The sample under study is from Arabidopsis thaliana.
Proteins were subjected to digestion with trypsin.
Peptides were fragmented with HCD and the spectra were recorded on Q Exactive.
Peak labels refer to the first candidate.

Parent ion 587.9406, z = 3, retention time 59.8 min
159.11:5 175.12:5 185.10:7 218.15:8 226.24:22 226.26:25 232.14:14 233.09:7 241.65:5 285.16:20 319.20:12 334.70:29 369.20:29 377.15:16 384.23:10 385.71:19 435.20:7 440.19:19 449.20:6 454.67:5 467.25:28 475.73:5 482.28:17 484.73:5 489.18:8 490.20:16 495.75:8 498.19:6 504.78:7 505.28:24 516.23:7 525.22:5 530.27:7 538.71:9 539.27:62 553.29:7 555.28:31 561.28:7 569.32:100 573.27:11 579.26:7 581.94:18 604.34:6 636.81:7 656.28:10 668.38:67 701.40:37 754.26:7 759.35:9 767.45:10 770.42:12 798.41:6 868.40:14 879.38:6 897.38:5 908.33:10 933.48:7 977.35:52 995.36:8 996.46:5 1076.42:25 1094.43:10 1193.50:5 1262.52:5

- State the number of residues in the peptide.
  17 residues.

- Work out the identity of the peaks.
  175.12 y1 +R, 232.14 y2 +G, 369.20 y3 +H, 185.10 y3++, 482.28 y4 +L, 241.65 y4++, 569.32 y5 +S, 285.16 y5++, 668.38 y6 +V, 334.70 y6++, 767.45 y7 +V, 384.23 y7++, 504.78 y10++ +PGS, 636.81 y12++ +PS[+79.9663], 490.20 b5, 754.26 b7 +PS[+79.9663], 908.33 b9 +PG, 454.67 b9++, 995.36 b10 +S, 498.19 b10++, 1094.43 b11 +V, 1193.50 b12 +V, 656.28 b7-H3PO4, 897.38 b10-H3PO4, 977.35 b10-H2O, 449.20 b10-H3PO4++, 489.18 b10-H2O++, 996.46 b11-H3PO4, 1076.42 b11-H2O, 538.71 b11-H2O++, 1262.52 b13-H2O, 555.28 parent-H3PO4+++, 581.94 parent-H2O+++

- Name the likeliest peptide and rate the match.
  1. [-17.0265]-QPGSHPS[+79.9663]PGSVVSLHGR, 0.99

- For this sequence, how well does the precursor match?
  The deviation from the calculated m/z of 587.9405 is +0.2 ppm.

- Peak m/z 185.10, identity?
  You are looking at y3++ at m/z 185.10, which corresponds to the last 3 residues (HGR), charge 2+.